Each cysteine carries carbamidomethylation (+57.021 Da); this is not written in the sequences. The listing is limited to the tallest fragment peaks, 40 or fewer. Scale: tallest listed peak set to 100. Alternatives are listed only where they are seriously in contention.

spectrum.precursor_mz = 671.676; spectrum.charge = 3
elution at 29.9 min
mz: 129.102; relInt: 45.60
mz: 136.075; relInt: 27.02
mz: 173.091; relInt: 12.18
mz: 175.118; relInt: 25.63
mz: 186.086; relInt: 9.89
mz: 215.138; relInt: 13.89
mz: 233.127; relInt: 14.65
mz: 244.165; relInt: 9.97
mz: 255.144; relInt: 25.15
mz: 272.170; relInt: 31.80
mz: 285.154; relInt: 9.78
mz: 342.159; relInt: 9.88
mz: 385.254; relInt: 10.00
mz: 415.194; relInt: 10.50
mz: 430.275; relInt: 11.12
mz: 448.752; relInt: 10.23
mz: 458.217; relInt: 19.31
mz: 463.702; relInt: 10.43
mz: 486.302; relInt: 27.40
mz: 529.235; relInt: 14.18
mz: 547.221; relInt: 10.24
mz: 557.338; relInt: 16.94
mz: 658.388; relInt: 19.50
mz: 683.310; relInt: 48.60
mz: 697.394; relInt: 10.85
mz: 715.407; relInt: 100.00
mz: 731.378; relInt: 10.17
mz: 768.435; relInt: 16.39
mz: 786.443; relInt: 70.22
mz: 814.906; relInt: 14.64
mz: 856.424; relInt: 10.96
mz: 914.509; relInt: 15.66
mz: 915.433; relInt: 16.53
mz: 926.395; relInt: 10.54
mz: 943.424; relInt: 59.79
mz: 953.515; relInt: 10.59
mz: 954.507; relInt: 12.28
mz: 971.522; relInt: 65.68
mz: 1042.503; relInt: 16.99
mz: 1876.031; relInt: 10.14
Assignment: KNGN[+0.9840]GGPGPYVGQAGTATLPR
Est. probability: 0.55
Other possibilities: KN[+0.9840]GNGGPGPYVGQAGTATLPR, probability 0.40
Precursor neutral mass: 2012.006 Da
Ions assigned for the leading candidate: 136.075 immonium Y | 173.091 int. TA | 175.118 y(1)+ | 186.086 int. GQ | 215.138 int. TL | 255.144 y(2)-NH3+ | 272.170 y(2)+ | 285.154 int. VGQ | 342.159 b(8)++ | 385.254 y(3)+ | 415.194 b(4)+ | 448.752 y(9)-H2O++ | 463.702 b(10)-NH3++ | 486.302 y(4)+ | 529.235 b(6)+ | 557.338 y(5)+ | 658.388 y(6)+ | 683.310 b(8)+ | 697.394 y(7)-H2O+ | 715.407 y(7)+ | 768.435 y(8)-H2O+ | 786.443 y(8)+ | 914.509 y(9)+ | 915.433 a(10)+ | 926.395 b(10)-NH3+ | 943.424 b(10)+ | 953.515 y(10)-H2O+ | 954.507 y(10)-NH3+ | 971.522 y(10)+ | 1042.503 b(11)+

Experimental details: Source organism: Homo sapiens. The sample: clinical group: histologically normal; time: fetal; material: heart; extract: basic reversed-phase peptide fractionation; method: basic reversed-phase fractionation, LTQ Orbitrap Elite; fraction: 26. The protease here was trypsin. The fragmentation method was HCD.